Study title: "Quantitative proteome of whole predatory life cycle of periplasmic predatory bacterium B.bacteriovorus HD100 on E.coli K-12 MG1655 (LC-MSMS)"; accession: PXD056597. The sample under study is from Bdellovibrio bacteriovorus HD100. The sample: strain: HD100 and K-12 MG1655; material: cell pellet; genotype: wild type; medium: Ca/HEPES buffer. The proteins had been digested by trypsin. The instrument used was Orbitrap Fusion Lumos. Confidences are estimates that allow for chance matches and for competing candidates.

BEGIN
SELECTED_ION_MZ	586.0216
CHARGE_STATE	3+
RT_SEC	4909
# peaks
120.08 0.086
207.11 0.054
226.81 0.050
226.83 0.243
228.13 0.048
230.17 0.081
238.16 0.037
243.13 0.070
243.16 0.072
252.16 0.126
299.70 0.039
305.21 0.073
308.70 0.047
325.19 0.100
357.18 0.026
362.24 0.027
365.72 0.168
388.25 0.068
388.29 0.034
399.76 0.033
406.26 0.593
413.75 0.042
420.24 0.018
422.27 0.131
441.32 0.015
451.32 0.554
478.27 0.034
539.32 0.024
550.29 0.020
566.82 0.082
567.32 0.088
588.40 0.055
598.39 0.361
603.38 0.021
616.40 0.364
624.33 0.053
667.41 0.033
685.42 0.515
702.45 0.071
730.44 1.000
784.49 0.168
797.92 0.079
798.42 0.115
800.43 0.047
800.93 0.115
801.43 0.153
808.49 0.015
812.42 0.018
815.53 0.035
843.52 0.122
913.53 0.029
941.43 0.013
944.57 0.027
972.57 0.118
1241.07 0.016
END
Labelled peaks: {"y1 +K[TMTpro]": 451.32, "y2 +F": 598.39, "y2^2+": 299.70, "y3 +S": 685.42, "y4 +V": 784.49, "y5 +E": 913.53, "b1 +[TMTpro]-T": 406.26, "b3 +PL": 616.40, "b4 +N": 730.44, "b5 +L": 843.52, "b6 +E": 972.57, "y3-18": 667.41, "a3": 588.40, "a4": 702.45, "a5": 815.53, "a6": 944.57, "internal-LN": 228.13, "internal-LE": 243.13, "internal-PLN": 325.19, "internal-NLE": 357.18, "F immonium": 120.08, "tag ion": 305.21}
Possible identities:
- [TMTpro]-TPLNLEVSFK[TMTpro] [0.99]
Calculated monoisotopic mass: 1755.0428 Da
Matched intensity: 68%
Backbone bonds with an ion: 8 of 9
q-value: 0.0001
Protein's organism: Bdellovibrio bacteriovorus